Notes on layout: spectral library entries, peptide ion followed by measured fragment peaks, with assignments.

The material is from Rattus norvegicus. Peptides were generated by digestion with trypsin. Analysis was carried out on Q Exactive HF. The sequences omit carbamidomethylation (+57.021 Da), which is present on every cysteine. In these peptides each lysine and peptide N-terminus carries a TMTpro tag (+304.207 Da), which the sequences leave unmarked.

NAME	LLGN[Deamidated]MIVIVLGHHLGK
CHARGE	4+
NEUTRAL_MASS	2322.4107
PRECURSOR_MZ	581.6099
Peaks
	[703.431,1000] <b4>
	[834.471,898] <b5>
	[1163.712,663]
	[547.316,467]
	[660.401,446]
	[758.484,442] <y4>
	[773.484,392]
	[508.341,384] <y2>
	[120.081,368]
	[1277.802,346] <y9>
	[947.556,345] <b6>
	[497.283,328]
	[1376.870,324] <y10>
	[621.426,321] <y3>
	[1065.649,221] <y7>
	[418.299,197] <b1>
	[451.320,171] <y1>
	[159.092,160]
	[740.369,159]
	[952.564,159] <y6>
	[110.071,130] <immonium H>
	[185.165,129] <int IV-CO>
	[588.404,124] <b3>
	[1046.625,119] <b7>
	[895.543,118] <y5>
	[531.383,113] <b2>
	[886.567,113]
	[213.160,93] <int IV>
	[690.374,86]
	[419.257,81]
	[1015.611,79]
	[436.284,78]
	[1216.736,77]
	[657.384,73]
	[564.357,73]
	[1117.667,72]
	[626.326,69]
	[305.214,68] <tag ion>
	[806.478,67] <a5>
	[272.172,67]
	[633.388,66]
	[917.527,66]
	[243.134,64]
	[833.466,62]
	[927.450,59]
	[1160.547,59]
	[745.480,58] <y11++>
	[789.443,54]
	[255.145,53]
	[756.452,52]
	[445.231,51] <int LGHH>
	[1259.788,50]
	[728.459,50]
	[659.441,48]
	[615.378,47]
	[520.324,46]
	[1073.515,45]
	[519.321,42]
	[926.447,39]
	[440.283,38]
	[230.170,38]
	[770.468,38]
	[308.172,38] <int LGH>
	[199.180,37]
$$$$
Assignment confidence: 0.99

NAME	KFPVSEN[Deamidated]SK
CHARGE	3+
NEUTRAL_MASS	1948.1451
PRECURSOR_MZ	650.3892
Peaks
	[1792.025,1000]
	[1789.015,700]
	[538.352,463] <y2>
	[451.320,371] <y1>
	[110.071,341]
	[1628.877,332]
	[323.225,310]
	[1315.705,278]
	[1411.809,252] <b7>
	[230.170,248]
	[305.214,248] <tag ion>
	[1065.575,245] <y7>
	[884.584,241] <b2>
	[869.454,214] <y5>
	[653.379,198] <y3>
	[737.516,191] <b1>
	[1636.905,186]
	[577.382,184]
	[233.180,179]
	[1254.684,174]
	[1080.707,174] <b4>
	[1633.894,172]
	[1983.031,145]
	[1300.786,144]
	[1157.576,135]
	[1052.711,134] <a4>
	[1212.644,132] <y8>
	[635.405,130]
	[388.289,129]
	[1251.675,127]
	[1107.701,117]
	[1730.944,109]
	[663.400,106]
	[724.450,101]
	[633.390,97]
	[856.590,96] <a2>
	[886.512,88]
	[1845.971,83]
	[232.177,83]
	[1719.983,81]
	[1296.782,80] <b6>
	[1630.872,80]
	[1609.859,78]
	[728.463,76]
	[920.570,72]
	[2439.297,72]
	[1136.648,70]
	[2006.104,66]
	[2143.168,66]
	[175.119,65]
	[923.580,62]
	[782.423,59] <y4>
	[136.076,57]
	[1890.073,56]
	[348.256,56]
	[240.134,55]
	[1167.738,53] <b5>
	[187.144,53]
	[994.618,53]
	[1154.565,52]
	[1644.942,51]
	[120.081,51] <immonium F>
	[1498.839,51] <b8>
	[1562.860,51]
$$$$
Assignment confidence: 0.99

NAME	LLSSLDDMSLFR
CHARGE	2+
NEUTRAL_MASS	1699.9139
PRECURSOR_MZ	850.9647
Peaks
	[1700.921,1000] <precursor>
	[1543.796,709]
	[1539.783,680]
	[653.344,343] <y5>
	[768.371,267] <y6>
	[1283.631,161] <y11>
	[418.298,147] <b1>
	[1048.585,138] <b7>
	[120.081,117] <immonium F>
	[1170.546,117] <y10>
	[1525.777,115]
	[175.119,106] <y1>
	[1522.765,86]
	[1568.782,81]
	[531.383,71] <b2>
	[933.558,61] <b6>
	[305.214,60] <tag ion>
	[390.304,60] <a1>
	[1083.514,49] <y9>
	[1682.910,48]
	[305.161,45] <y2-NH3>
	[1468.750,43]
	[451.320,42]
	[1396.715,40]
	[1471.759,40]
	[618.415,38] <b3>
	[1266.659,37] <b9>
	[230.170,36]
	[705.447,35] <b4>
	[1248.648,35] <b9-H2O>
	[233.180,26]
	[883.397,24] <y7>
	[1179.625,23] <b8>
	[1509.769,23]
	[598.391,23]
	[323.225,23]
	[694.352,21]
	[996.482,21] <y8>
	[818.531,21] <b5>
	[158.092,20] <y1-NH3>
	[522.304,19] <y4>
	[1087.577,19]
	[1214.629,19]
	[687.436,18] <b4-H2O>
	[775.502,16]
	[806.509,16]
	[322.187,16] <y2>
	[1327.712,15]
	[110.071,15]
	[418.247,15] <y3-NH3>
	[348.257,14]
	[136.076,14]
	[159.092,14]
	[1521.776,14]
	[807.434,13]
	[232.177,13]
	[751.344,13] <y6-NH3>
	[435.272,13] <y3>
	[183.149,13]
	[190.097,12]
	[1453.737,12]
	[866.371,11] <y7-NH3>
	[1361.730,11] <b10-H2O>
	[1513.784,11]
$$$$
Assignment confidence: 0.99